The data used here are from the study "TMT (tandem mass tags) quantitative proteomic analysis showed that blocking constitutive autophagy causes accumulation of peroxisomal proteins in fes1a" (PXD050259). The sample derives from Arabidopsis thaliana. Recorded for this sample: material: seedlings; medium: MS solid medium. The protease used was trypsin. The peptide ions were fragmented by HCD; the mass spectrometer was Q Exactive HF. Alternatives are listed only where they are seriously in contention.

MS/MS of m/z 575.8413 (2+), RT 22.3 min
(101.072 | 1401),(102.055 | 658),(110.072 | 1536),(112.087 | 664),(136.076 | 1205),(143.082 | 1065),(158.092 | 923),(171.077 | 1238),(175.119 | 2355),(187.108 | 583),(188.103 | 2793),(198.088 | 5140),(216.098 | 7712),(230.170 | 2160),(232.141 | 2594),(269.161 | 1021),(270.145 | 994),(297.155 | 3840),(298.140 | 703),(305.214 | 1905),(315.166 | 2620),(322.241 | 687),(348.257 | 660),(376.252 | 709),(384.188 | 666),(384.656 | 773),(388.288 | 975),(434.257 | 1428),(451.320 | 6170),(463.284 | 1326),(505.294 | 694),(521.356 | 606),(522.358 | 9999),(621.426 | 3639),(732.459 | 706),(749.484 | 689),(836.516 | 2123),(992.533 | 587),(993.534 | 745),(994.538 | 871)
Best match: NTVSQVAK[TMTpro]
Match probability: 99%
Also possible: none found
Molecular formula: C43[13C]7H88N12[15N]2O16 | Intensity explained: 66% | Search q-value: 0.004 | Neutral mass: 1149.668 Da | Order taken from the database: N1-T2
Peak labels:
m/z 451.320: y1
m/z 522.358: y2
m/z 621.426: y3
m/z 749.484: y4
m/z 836.516: y5
m/z 216.098: b2
m/z 315.166: b3
m/z 732.459: y4-17
m/z 198.088: b2-18
m/z 297.155: b3-18
m/z 298.140: b3-17
m/z 384.188: b4-18
m/z 188.103: a2
m/z 187.108: VS internal
m/z 101.072: Imm-Q
m/z 305.214: intact tag